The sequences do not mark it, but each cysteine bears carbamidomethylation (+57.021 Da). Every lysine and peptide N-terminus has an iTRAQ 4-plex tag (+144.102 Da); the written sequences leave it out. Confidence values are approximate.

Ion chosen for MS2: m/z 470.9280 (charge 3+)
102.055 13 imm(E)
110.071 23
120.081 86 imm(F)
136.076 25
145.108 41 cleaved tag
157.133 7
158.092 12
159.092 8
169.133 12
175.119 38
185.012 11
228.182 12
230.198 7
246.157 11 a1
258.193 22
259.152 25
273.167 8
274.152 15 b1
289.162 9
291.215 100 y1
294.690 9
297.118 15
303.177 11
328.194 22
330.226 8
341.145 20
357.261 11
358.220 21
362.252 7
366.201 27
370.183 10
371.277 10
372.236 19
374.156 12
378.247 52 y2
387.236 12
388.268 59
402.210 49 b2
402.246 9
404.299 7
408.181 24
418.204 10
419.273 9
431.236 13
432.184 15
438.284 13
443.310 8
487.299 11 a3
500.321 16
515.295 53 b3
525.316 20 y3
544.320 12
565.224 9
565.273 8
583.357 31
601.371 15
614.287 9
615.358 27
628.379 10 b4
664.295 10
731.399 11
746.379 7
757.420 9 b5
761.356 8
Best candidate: EQILEEFSK
Estimated confidence: high
Also possible: nothing close
Calculated mass: 1409.7646 Da; Share of listed intensity explained: 38%; Bond coverage: 8 of 8; Taxon: Mus musculus

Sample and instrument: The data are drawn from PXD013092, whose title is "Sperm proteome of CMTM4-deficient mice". The analysed material came from Mus musculus. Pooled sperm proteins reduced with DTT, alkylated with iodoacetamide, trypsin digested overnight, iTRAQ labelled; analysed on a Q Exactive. Conditions of this sample: material: sperm; itraq mix: Cmtm4 knockout and wild type. Proteins were subjected to digestion with trypsin. MS used: Q Exactive.